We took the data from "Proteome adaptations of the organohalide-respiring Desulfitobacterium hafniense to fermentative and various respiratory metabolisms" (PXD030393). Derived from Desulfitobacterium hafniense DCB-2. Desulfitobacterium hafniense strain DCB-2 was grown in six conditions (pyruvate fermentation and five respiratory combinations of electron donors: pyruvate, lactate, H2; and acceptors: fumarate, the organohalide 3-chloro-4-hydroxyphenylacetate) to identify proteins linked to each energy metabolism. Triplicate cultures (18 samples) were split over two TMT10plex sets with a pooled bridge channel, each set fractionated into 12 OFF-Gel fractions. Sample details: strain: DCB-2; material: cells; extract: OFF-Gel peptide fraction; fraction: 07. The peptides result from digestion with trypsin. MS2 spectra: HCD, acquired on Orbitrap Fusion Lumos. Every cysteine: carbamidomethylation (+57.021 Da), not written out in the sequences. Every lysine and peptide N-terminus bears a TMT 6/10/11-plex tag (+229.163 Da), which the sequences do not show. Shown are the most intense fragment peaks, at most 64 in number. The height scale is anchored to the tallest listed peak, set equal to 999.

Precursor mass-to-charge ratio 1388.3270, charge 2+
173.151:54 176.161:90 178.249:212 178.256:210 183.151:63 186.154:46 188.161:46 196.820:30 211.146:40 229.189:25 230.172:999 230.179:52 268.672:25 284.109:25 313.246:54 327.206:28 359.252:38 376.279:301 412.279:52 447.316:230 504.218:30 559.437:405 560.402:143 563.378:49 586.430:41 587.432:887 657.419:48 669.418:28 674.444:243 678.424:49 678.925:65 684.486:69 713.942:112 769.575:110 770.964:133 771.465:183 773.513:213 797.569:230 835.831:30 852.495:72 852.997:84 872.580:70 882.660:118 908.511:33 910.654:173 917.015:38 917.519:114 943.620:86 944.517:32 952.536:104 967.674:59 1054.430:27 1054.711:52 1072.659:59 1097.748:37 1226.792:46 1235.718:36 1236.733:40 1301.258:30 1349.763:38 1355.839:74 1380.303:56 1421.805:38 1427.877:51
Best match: KPLIGSATEANYEAVVNLAK (confident)
Theoretical neutral mass: 2774.6151 Da | Source protein: CO dehydrogenase/acetyl-CoA synthase delta subunit, TIM barrel (Dhaf_2796, B8FXA1) | Residues: 176-195 | Species: Desulfitobacterium hafniense | Neutral mass: 2774.639 Da | Residues the ladder does not order: A7-T8
Matched peaks:
  183.151 int(PL-28)
  211.146 int(PL)
  230.172 tag ion
  327.206 int(VNL)
  359.252 y1-17
  376.279 y1
  447.316 y2
  559.437 a1
  560.402 y3
  587.432 b1
  657.419 y4-17
  674.444 y4
  684.486 b2
  713.942 b10(2+)
  769.575 a3
  770.964 b11(2+)
  771.465 b11(2+) 13C
  773.513 y5
  797.569 b3
  852.495 b12(2+)
  852.997 b12(2+) 13C
  872.580 y6
  882.660 a4
  908.511 b13-17(2+)
  910.654 b4
  917.015 b13(2+)
  943.620 y7
  952.536 b14(2+)
  967.674 b5
  1054.711 b6
  1072.659 y8
  1226.792 b8
  1235.718 y9
  1349.763 y10
  1355.839 b9